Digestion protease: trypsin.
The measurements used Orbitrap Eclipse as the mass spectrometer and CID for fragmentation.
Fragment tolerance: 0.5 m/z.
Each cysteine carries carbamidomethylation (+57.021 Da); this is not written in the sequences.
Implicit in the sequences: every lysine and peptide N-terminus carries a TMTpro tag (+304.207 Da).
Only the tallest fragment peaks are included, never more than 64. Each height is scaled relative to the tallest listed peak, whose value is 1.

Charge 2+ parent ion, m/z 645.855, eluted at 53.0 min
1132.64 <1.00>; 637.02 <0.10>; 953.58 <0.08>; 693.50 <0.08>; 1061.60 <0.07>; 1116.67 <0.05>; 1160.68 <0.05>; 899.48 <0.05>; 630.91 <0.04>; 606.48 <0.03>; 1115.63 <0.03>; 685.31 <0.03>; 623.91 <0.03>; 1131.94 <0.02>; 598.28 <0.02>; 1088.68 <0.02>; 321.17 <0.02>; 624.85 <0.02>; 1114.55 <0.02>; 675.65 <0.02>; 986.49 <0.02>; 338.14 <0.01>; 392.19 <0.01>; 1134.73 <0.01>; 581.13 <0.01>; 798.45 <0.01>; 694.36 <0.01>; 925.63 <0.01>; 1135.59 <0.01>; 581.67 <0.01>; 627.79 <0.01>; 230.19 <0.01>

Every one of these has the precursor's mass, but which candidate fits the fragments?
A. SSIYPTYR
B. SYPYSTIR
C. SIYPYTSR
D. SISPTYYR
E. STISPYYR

Option E, STISPYYR.

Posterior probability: 99%
Annotation:
mz,ion
637.02,precursor-H2O^2
953.58,b6
693.50,b4
1116.67,b7
899.48,y7
606.48,b3
685.31,y5
694.36,b4 iso1